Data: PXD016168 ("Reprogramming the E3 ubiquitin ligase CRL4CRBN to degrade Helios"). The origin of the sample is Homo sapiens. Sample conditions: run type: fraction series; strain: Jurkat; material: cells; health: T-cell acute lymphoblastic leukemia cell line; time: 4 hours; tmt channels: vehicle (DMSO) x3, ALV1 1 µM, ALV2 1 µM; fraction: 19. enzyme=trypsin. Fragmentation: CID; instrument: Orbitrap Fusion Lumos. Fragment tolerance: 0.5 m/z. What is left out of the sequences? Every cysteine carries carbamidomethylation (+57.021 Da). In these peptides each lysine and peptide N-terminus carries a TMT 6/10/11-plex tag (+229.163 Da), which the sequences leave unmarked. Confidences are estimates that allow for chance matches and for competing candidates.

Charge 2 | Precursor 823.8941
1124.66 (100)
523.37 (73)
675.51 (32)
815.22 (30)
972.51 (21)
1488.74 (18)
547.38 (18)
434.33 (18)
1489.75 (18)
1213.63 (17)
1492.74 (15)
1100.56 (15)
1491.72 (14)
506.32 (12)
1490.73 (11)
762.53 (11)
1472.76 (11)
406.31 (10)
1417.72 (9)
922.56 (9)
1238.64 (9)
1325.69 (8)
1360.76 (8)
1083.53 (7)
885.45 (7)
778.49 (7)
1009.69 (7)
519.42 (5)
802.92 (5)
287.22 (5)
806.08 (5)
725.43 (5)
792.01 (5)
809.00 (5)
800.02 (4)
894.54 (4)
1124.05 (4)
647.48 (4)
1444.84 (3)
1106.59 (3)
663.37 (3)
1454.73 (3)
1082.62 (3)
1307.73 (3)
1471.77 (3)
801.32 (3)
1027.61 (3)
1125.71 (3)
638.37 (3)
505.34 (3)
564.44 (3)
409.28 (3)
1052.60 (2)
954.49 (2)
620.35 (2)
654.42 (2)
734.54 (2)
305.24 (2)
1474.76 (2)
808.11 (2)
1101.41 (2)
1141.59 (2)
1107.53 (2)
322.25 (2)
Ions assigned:
m/z 287.22: b1
m/z 305.24: y2-NH3
m/z 322.25: y2
m/z 406.31: a2
m/z 409.28: y3
m/z 434.33: b2
m/z 505.34: y4-H2O
m/z 506.32: y4-NH3
m/z 519.42: a3
m/z 523.37: y4
m/z 547.38: b3
m/z 620.35: y5-H2O
m/z 638.37: y5
m/z 647.48: a4
m/z 675.51: b4
m/z 725.43: y6
m/z 734.54: a5
m/z 762.53: b5
m/z 815.22: precursor-H2O(2+)
m/z 885.45: y7
m/z 894.54: a6
m/z 922.56: b6
m/z 954.49: y8-H2O
m/z 972.51: y8
m/z 1009.69: b7
m/z 1082.62: y9-H2O
m/z 1083.53: y9-NH3
m/z 1100.56: y9
m/z 1101.41: y9 M+1
m/z 1106.59: b8-H2O
m/z 1124.66: b8
m/z 1125.71: b8 M+1
m/z 1213.63: y10
m/z 1238.64: b9
m/z 1307.73: b10-H2O
m/z 1325.69: b10
m/z 1360.76: y11
m/z 1444.84: a11
m/z 1454.73: b11-H2O
m/z 1472.76: b11
Leading candidate: GFLQSCSDNSFR
P(correct): 99%
Alternative assignments: none in contention
Molecular formula: C67[13C]4H108N19[15N]O23S; Precursor mass error: +0.9 ppm; Matched intensity: 77%; Bond coverage: 11 of 11; Protein: BH3-interacting domain death agonist (BID, P55957); Location: 23-34; Species: Homo sapiens; Observed mass: 1645.774 Da